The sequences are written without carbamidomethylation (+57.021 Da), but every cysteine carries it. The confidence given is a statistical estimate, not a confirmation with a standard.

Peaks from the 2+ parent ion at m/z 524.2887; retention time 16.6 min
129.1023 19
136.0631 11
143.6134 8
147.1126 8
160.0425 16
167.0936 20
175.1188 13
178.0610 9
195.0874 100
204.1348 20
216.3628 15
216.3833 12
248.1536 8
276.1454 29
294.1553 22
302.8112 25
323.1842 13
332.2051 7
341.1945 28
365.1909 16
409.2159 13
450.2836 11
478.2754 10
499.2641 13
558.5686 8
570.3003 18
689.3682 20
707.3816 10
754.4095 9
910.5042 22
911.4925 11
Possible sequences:
* HGVAIAGTHGK 0.99
Modified residues: none; Formula: C45H74N16O13; Species: Proteus mirabilis; Neutral mass: 1046.563 Da; Order not fixed by the main ion series: G7-T8
Ions assigned: 195.09 (b2) | 276.15 (b3-H2O) | 341.19 (y3) | 910.50 (y10) | 294.16 (b3) | 204.13 (y2) | 689.37 (b8-H2O) | 167.09 (a2) | 129.10 (y1-H2O) | 570.30 (y6) | 365.19 (b4) | 499.26 (y5) | 323.18 (y3-H2O) | 450.28 (a5) | 707.38 (b8) | 478.28 (b5) | 754.41 (y8) | 147.11 (y1)

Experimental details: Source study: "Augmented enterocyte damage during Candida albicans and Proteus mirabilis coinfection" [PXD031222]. Organisms in this study: Candida albicans and Proteus mirabilis HI4320. Recorded for this sample: strain: HI4320; medium: KBM cell culture medium; treatment: none (unconditioned medium); time: 5 h. enzyme=trypsin. The experiment used Q Exactive HF as its mass spectrometer.